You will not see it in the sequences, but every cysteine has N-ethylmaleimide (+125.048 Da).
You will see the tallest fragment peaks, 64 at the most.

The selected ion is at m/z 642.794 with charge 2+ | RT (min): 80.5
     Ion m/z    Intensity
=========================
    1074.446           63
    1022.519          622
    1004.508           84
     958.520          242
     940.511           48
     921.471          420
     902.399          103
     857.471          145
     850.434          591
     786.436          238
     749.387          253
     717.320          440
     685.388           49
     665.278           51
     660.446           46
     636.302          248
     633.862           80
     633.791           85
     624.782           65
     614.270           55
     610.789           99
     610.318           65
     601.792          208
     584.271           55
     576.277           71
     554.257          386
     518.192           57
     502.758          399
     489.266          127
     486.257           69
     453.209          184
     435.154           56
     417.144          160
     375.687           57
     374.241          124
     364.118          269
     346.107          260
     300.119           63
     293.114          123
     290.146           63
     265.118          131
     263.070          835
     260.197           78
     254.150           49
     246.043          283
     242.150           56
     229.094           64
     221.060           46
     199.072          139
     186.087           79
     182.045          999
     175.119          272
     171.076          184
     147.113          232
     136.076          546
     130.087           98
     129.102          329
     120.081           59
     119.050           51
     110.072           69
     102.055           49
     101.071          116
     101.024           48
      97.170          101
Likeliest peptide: DM(ox)TATLM(ox)DNLK
Est. probability: 0.99
Modified residues: oxidation on M2 and oxidation on M7 | Matched intensity: 53% | Bonds covered: 9 of 10 | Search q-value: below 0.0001 | Organism: Drosophila melanogaster
Peaks accounted for:
b2 263.07
y9 1022.52
y7 850.43
y8 921.47
y9-H2O(2+) 502.76
y1-H2O 129.10
b3 364.12
b3-H2O 346.11
y6 749.39
y5 636.30
y9-CH4SO 958.52
y7-CH4SO 786.44
y1 147.11
b4-H2O 417.14
y8-CH4SO 857.47
b2-CH4SO 199.07
y4 489.27
y3 374.24
y1-NH3 130.09
p-H2O(2+) 633.79
y9-H2O 1004.51
y2 260.20
y10-H2O(2+) 576.28
b3-CH4SO 300.12
b5-H2O 518.19
b4 435.15
y6-CH4SO 685.39

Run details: The sample is from Drosophila melanogaster. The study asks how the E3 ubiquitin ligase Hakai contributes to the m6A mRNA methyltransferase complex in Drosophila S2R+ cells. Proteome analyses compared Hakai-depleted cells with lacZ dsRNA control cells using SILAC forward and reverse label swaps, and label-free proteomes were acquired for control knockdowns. Recorded for this sample: strain: S2R+; material: cells; genotype: control knockdown (lacZ dsRNA). Protein cleavage by trypsin. Fragment spectra were generated by HCD and measured on Q Exactive Plus.